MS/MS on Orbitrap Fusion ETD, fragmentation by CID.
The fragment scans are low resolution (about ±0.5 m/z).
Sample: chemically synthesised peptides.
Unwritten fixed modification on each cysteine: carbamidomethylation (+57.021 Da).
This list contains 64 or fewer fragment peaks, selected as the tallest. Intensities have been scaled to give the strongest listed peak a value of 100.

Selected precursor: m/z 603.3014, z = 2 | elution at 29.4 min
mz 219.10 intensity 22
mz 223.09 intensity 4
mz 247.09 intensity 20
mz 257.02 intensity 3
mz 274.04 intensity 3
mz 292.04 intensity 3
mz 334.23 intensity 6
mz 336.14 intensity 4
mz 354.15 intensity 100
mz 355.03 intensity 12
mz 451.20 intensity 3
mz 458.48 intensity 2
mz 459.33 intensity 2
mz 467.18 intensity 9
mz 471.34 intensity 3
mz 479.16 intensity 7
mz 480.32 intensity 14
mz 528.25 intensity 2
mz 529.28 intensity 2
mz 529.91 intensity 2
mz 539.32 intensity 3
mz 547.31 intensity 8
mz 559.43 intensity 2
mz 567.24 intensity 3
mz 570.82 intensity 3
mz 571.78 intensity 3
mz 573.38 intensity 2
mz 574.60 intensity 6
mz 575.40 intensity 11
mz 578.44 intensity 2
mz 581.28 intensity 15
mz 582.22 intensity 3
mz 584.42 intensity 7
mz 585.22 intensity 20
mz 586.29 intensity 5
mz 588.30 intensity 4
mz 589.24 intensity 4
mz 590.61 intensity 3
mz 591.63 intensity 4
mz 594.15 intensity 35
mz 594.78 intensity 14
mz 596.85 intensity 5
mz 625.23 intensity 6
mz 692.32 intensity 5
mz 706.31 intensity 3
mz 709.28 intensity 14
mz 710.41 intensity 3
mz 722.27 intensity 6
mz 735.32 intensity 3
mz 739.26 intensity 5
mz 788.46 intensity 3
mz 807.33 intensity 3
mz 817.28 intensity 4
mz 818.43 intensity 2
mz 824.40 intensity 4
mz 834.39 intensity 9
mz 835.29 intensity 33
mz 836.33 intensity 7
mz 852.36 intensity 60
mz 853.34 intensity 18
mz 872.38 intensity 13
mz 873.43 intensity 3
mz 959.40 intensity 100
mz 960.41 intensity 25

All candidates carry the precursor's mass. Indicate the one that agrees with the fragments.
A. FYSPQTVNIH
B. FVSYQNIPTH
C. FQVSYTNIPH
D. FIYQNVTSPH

Option B.

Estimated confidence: very high, 99%
Interpreted peaks: a2+ at 219.10 | b2+ at 247.09 | y2+ at 257.02 | b3+ at 334.23 | y3-H2O+ at 336.14 | y3+ at 354.15 | y3+ 13C at 355.03 | y4+ at 467.18 | b4-H2O+ at 479.16 | y8++ at 480.32 | y5+ at 581.28 | y5+ 13C at 582.22 | precursor-H2O++ at 594.15 | b5+ at 625.23 | y6-NH3+ at 692.32 | y6+ at 709.28 | y6+ 13C at 710.41 | b6-NH3+ at 722.27 | b6+ at 739.26 | a7+ at 824.40 | b7-H2O+ at 834.39 | b7-NH3+ at 835.29 | b7-NH3+ 13C at 836.33 | b7+ at 852.36 | b7+ 13C at 853.34 | y7+ at 872.38 | y7+ 13C at 873.43 | y8+ at 959.40 | y8+ 13C at 960.41